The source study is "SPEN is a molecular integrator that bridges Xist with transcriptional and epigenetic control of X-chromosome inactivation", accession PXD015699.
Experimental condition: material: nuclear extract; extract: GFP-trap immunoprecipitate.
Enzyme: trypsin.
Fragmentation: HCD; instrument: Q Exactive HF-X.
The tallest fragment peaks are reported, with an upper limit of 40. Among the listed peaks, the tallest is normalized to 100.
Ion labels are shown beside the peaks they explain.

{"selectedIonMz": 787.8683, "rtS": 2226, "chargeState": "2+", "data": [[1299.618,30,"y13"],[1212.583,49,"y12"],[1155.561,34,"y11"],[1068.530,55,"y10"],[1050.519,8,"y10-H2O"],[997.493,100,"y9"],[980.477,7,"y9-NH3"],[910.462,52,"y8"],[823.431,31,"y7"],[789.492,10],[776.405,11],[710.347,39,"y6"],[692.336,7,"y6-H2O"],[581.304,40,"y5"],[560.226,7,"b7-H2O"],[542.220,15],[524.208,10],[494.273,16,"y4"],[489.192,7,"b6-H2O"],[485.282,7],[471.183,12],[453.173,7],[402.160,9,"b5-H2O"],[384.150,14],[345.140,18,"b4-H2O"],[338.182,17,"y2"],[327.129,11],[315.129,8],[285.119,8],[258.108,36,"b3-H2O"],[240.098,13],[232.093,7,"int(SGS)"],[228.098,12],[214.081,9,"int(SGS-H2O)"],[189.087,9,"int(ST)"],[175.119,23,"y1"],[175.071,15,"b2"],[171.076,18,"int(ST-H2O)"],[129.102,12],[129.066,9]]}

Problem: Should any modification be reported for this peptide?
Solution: None.

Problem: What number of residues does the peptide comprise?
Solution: A total of 16 residues.

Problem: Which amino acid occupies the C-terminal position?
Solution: R (arginine).

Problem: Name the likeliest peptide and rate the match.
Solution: SSTSGSASSLESGVYR 99%

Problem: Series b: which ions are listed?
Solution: b2.

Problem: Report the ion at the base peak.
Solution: For m/z 997.493, the assignment is y9: the last 9 residues (SSLESGVYR), charge 1+.

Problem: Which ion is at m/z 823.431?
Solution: That peak, m/z 823.431, is y7: the last 7 residues (LESGVYR), charge 1+.